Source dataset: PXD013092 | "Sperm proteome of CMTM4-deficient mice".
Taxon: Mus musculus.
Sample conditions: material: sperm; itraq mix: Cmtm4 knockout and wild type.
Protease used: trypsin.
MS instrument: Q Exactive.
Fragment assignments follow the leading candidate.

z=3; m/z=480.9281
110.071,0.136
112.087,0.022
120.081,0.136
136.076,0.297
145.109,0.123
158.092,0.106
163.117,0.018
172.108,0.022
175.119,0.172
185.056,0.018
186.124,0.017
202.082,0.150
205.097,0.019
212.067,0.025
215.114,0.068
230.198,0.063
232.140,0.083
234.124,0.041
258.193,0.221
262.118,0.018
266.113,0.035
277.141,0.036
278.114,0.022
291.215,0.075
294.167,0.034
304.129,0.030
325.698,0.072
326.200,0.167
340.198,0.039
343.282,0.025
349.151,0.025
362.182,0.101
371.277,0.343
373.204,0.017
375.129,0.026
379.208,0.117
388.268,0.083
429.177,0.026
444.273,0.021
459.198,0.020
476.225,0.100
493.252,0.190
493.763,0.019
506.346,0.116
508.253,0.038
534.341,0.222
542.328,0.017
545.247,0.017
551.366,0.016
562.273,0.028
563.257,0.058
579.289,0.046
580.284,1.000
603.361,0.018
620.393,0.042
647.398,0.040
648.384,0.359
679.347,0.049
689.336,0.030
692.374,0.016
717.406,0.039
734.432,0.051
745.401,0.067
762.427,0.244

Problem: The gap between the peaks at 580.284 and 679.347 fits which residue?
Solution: Here the gap is 99.063, a match for valine (V) with its residue mass of 99.068.

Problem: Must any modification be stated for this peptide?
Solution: Yes, it has an iTRAQ 4-plex tag on the N-terminus.

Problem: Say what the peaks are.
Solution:
* 175.12 = y1 +R
* 232.14 = y2 +G
* 379.21 = y3 +F
* 493.25 = y4 +N
* 580.28 = y5 +S
* 679.35 = y6 +V
* 258.19 = b1 +(itraq4)-L
* 371.28 = b2 +L
* 534.34 = b3 +Y
* 648.38 = b4 +N
* 762.43 = b5 +N
* 158.09 = y1-NH3
* 215.11 = y2-NH3
* 362.18 = y3-NH3
* 476.23 = y4-NH3
* 562.27 = y5-H2O
* 563.26 = y5-NH3
* 745.40 = b5-NH3
* 230.20 = a1
* 343.28 = a2
* 506.35 = a3
* 620.39 = a4
* 734.43 = a5
* 202.08 = internal-SN
* 205.10 = internal-FG
* 234.12 = internal-NF-CO
* 262.12 = internal-NF
* 278.11 = internal-YN
* 349.15 = internal-SNF
* 112.09 = immonium R-NH3
* 120.08 = immonium F
* 136.08 = immonium Y
* 145.11 = intact tag

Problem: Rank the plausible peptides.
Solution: (itraq4)-LLYNNVSNFGR [firm, 99%]